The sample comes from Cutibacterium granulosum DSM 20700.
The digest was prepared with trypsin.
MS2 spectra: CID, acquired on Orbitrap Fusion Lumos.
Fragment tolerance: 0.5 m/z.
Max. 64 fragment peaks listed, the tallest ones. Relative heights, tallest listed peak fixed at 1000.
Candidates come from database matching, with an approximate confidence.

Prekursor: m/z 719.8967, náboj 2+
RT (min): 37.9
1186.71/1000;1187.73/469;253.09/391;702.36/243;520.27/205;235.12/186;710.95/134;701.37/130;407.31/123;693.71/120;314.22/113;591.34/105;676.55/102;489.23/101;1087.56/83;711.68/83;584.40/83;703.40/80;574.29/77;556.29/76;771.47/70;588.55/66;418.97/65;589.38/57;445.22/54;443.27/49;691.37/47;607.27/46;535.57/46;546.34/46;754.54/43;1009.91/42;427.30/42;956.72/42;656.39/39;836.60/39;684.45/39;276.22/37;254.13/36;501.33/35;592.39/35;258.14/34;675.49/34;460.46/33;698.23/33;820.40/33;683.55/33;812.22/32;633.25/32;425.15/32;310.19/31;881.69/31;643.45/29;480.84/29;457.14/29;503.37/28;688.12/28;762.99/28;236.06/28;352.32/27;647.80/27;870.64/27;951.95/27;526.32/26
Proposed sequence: RLGASVVATTMVPH (prob. 95%)
Molecular formula: C62H107N19O18S; Theoretical neutral mass: 1437.7762 Da; Share of listed intensity explained: 45%; Bonds covered: 5 of 13; Order taken from the database: R1-V7, P13-H14
Peak identities: 235.12 [y(2)-H2O+], 253.09 [y(2)+], 310.19 [b(3)-NH3+], 352.32 [y(3)+], 584.40 [b(6)+ or y(5)+], 683.55 [b(7)+], 710.95 [p-H2O++], 754.54 [b(8)+], 956.72 [b(10)+], 1087.56 [b(11)+], 1186.71 [b(12)+], 1187.73 [b(12)+ 13C]